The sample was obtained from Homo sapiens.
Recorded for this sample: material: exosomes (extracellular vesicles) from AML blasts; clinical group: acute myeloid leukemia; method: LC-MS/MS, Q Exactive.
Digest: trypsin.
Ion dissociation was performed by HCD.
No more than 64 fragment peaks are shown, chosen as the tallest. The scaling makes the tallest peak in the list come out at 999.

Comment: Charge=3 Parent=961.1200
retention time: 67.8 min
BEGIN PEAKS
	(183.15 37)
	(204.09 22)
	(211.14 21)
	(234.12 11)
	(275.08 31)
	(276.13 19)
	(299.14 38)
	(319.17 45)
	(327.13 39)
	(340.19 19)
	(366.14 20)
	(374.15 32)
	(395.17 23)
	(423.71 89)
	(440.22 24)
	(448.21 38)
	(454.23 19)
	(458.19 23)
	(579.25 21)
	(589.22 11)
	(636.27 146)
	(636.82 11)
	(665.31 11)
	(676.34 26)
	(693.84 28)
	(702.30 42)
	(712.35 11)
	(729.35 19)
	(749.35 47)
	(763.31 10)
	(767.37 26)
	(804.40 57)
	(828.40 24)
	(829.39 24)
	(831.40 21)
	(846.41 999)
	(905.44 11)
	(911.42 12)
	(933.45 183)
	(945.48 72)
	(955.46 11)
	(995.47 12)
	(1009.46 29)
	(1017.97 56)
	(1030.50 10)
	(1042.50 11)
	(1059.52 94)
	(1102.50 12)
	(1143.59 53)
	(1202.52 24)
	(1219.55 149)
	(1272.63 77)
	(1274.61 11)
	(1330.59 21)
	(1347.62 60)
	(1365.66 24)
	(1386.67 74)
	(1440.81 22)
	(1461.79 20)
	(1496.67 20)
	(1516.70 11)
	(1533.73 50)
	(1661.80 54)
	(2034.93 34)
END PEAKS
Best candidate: YYLVHQEPLENFQC[Carbamidomethyl]NVPLGMESGR via the M+1 peak
Confidence: probable
PTMs: carbamidomethylation on C14
Elemental formula: C127H190N34O39S2
Matched intensity: 91%
Bond coverage: 19 of 23
From protein: Neuropilin-2 (NRP2, O60462)
Precursor neutral mass: 2880.338 Da (M+1 peak)
Peak annotations: 319.17 (y3); 448.21 (y4); 579.25 (y5); 636.27 (y6); 749.35 (y7); 846.41 (y8); 423.71 (y8^2); 945.48 (y9); 1059.52 (y10); 1219.55 (y11); 1347.62 (y12); 327.13 (b2); 440.22 (b3); 676.34 (b5); 804.40 (b6); 933.45 (b7); 1030.50 (b8); 1143.59 (b9); 1272.63 (b10); 636.82 (b10^2); 1386.67 (b11); 693.84 (b11^2); 1533.73 (b12); 767.37 (b12^2); 1661.80 (b13); 831.40 (b13^2); 911.42 (b14^2); 2034.93 (b16); 1017.97 (b16^2); 828.40 (y8-18); 829.39 (y8-17); 1042.50 (y10-17); 1202.52 (y11-17); 1330.59 (y12-17); 665.31 (y12-18^2); 1516.70 (b12-17); 1009.46 (b16-17^2); 299.14 (a2); 183.15 (internal-PL-28); 211.14 (internal-PL); 275.08 (internal-C[Carbamidomethyl]N); 276.13 (internal-FQ); 340.19 (internal-EPL); 374.15 (internal-C[Carbamidomethyl]NV); 395.17 (internal-HQE); 454.23 (internal-PLEN); 729.35 (internal-PLENFQ)